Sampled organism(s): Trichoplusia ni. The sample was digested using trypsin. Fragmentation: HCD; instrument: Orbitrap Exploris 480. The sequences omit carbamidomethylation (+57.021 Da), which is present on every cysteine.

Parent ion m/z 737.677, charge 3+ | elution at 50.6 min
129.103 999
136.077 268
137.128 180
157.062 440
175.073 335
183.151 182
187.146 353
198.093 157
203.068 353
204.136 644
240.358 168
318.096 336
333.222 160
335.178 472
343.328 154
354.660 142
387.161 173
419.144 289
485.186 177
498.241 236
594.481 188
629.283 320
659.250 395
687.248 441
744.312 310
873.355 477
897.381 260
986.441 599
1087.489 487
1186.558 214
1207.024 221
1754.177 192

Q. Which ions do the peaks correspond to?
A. y1-H2O = 129.103, y2 = 204.136, y8 = 986.441, y9 = 1087.489, y7 = 873.355, y3 = 335.178, b6 = 687.248, a6 = 659.250, b2 = 203.068, b3 = 318.096, a2 = 175.073, y5 = 629.283, y6 = 744.312, b4 = 419.144, Y immonium = 136.077, b8 = 897.381, y4 = 498.241, y10 = 1186.558, int(DTMH) = 485.186

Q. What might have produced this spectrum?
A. SDDTMHPLKVTLEDMYMGK
Chance of being right: 99%

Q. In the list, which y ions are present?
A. y2, y3, y4, y5, y6, y7, y8, y9 and y10.